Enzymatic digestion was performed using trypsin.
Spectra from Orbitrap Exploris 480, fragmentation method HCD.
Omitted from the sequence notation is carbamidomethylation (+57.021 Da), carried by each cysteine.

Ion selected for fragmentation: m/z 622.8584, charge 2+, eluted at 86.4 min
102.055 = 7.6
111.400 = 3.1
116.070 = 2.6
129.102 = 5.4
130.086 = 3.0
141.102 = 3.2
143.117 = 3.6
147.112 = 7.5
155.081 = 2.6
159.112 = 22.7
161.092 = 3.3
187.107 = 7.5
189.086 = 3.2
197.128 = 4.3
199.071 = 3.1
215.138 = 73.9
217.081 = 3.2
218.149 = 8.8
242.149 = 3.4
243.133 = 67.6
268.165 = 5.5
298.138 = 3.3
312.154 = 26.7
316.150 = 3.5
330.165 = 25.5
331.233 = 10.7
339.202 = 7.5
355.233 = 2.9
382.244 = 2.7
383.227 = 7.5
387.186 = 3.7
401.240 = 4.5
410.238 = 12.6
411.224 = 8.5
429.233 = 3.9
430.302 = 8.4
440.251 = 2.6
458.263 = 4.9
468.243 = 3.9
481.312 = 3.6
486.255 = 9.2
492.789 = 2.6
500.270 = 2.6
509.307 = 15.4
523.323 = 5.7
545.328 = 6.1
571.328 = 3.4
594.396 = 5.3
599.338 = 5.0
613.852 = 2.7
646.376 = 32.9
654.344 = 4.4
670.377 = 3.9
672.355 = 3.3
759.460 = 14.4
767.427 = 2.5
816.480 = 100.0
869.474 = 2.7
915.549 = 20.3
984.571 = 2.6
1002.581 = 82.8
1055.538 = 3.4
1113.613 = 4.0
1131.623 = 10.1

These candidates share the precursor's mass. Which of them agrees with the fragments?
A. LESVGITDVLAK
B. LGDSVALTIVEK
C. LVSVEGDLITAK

A, peptide LESVGITDVLAK. Compare the matched b and y ions: 16 for A, 2 for B and 3 for C.

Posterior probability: 99%
Labelled peaks: y8 at 816.480, y10 at 1002.581, a2 at 215.138, b2 at 243.133, y6 at 646.376, b3-H2O at 312.154, b3 at 330.165, SV-CO internal at 159.112, y9 at 915.549, y7 at 759.460, y3 at 331.233, y11 at 1131.623, b5 at 486.255, y2 at 218.149, b4-H2O at 411.224, y4 at 430.302, E immonium at 102.055, SV internal at 187.107, y1 at 147.112, y5 at 545.328, y1-H2O at 129.102, b6 at 599.338, a5 at 458.263, a4 at 401.240, y11-H2O at 1113.613, b5-H2O at 468.243, b4 at 429.233, GITD internal at 387.186, ESV internal at 316.150, ESV-H2O internal at 298.138, ES-CO internal at 189.086, ES internal at 217.081, ES-H2O internal at 199.071, y1-NH3 at 130.086, precursor-H2O++ at 613.852, y10-H2O++ at 492.789, y10-H2O at 984.571